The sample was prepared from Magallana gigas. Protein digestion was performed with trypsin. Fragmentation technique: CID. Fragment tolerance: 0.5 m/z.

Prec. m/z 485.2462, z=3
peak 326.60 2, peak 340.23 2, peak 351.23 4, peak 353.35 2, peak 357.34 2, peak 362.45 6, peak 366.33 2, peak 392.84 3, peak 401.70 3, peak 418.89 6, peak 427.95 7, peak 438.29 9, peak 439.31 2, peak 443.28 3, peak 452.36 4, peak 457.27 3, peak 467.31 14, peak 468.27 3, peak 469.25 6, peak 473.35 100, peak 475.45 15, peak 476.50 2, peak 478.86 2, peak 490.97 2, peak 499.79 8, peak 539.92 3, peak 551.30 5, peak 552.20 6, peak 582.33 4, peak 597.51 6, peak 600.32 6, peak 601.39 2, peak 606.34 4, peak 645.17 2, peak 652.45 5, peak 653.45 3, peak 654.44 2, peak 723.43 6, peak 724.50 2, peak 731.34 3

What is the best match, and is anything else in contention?
1. ELDELMATLSGFK, probability 99%

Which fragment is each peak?
  351.23 y3+
  438.29 y4+
  439.31 y4+ iso1
  469.25 b4-H2O+
  475.45 y9-H2O++
  499.79 b9-H2O++
  551.30 y5+
  582.33 b5-H2O+
  600.32 b5+
  601.39 b5+ iso1
  606.34 y11++
  652.45 y6+
  653.45 y6+ iso1
  723.43 y7+
  724.50 y7+ iso1
  731.34 b6+

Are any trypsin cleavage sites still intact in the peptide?
The peptide contains none.

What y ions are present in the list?
y3, y4, y5, y6, y7 and y11.